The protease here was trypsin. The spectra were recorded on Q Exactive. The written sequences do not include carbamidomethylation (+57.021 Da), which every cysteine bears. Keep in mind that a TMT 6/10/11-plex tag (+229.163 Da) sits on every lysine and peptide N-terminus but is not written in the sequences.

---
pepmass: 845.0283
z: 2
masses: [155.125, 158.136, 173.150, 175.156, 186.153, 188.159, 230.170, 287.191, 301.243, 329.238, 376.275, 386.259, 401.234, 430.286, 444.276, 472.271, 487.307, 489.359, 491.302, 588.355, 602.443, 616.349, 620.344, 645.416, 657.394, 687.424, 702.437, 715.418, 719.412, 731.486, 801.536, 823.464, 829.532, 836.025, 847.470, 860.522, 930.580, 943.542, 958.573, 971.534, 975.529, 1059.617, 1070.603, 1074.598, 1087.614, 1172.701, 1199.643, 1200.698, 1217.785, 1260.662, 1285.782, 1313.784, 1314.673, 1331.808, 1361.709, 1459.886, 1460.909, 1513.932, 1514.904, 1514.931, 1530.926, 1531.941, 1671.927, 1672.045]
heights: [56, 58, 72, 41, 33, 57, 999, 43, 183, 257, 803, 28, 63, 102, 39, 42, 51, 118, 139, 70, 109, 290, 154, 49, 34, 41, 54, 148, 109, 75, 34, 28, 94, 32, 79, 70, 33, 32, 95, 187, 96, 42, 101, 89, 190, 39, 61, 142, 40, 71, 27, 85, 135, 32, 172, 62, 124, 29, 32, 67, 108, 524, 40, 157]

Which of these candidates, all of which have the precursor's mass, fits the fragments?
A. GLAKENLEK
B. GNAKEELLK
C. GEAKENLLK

It's B: GNAKEELLK. Ion matches (b and y): 4 for A, 15 for B and 8 for C.

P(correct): 99%
Fragment annotation: 230.17: whole tag; 287.19: b1; 376.28: y1; 401.23: b2; 444.28: a3; 472.27: b3; 489.36: y2; 602.44: y3; 616.35: internal-KEE; 657.39: b8(2+); 731.49: y4; 801.54: a4; 829.53: b4; 836.03: p-H2O(2+); 860.52: y5; 930.58: a5; 958.57: b5; 1059.62: a6; 1087.61: b6; 1172.70: a7; 1200.70: b7; 1217.79: y6; 1285.78: a8; 1313.78: b8